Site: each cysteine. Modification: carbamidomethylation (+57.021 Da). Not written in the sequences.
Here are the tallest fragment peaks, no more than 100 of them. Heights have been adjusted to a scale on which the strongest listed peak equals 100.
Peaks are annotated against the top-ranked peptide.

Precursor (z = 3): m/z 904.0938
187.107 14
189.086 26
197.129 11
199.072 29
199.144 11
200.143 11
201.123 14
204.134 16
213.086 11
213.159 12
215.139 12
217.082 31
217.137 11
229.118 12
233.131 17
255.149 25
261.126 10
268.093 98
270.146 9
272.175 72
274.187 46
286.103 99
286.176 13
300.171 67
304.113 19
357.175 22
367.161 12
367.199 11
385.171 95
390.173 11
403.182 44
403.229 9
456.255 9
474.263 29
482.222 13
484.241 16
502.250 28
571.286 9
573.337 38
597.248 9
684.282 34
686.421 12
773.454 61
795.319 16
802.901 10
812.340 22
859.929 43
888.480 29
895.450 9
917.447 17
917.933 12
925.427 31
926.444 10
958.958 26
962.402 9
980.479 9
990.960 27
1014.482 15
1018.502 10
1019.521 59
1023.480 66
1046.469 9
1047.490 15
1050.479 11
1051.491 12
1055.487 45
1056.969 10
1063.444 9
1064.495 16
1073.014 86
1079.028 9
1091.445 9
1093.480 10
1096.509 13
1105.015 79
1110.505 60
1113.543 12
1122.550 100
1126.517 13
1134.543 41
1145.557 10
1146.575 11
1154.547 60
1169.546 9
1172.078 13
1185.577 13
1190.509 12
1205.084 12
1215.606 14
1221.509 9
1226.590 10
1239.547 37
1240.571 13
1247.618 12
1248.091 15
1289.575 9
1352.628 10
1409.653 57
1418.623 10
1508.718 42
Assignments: y2 = 274.19; y3 = 403.23; y4 = 474.26; y5 = 573.34; y6 = 686.42; y7 = 773.45; y8 = 888.48; y9 = 1019.52; y10 = 1134.54; y11 = 1247.62; y14++ = 802.90; y15++ = 859.93; y16++ = 917.45; y17++ = 990.96; y18++ = 1055.49; y19++ = 1105.02; b2 = 217.08; b3 = 304.11; b4 = 403.18; b5 = 502.25; y4-H2O = 456.26; y17-CH4SO++ = 958.96; y18-CH4SO++ = 1023.48; y18-H2O++ = 1046.47; y19-CH4SO++ = 1073.01; y19-NH3++ = 1096.51; y20-H2O++ = 1145.56; b2-H2O = 199.07; b3-H2O = 286.10; b4-H2O = 385.17; b5-H2O = 484.24; b20-NH3++ = 1110.51; a2 = 189.09; internal-SV = 187.11; internal-VV = 199.14; internal-SI = 201.12; internal-IV = 213.16; internal-VE = 229.12; internal-SVV = 286.18
Possible sequences:
- DTSVVVEM[Oxidation]DNSRNLDMDSIVAEVR, 99%
Precursor error: +0.4 ppm | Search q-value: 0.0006 | Protein match: Keratin 4 (krt4, F1QK60) | Measured neutral mass: 2709.260 Da
Probably co-isolated: WLVGLEGQIQSDDYGK, charge 2, m/z 904.45; its peaks: y2 = 204.13; b2 = 300.17; y3 = 367.20; y4 = 482.22; y5 = 597.25; y6 = 684.28; y7 = 812.34; y8 = 925.43; y11 = 1239.55; y12 = 1352.63; y13 = 1409.65; y14 = 1508.72

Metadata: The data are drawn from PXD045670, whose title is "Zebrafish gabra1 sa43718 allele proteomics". Taxon: Danio rerio. Sample conditions: material: whole brain homogenate. Proteolysis was carried out with trypsin. The mass spectrometer was Q Exactive.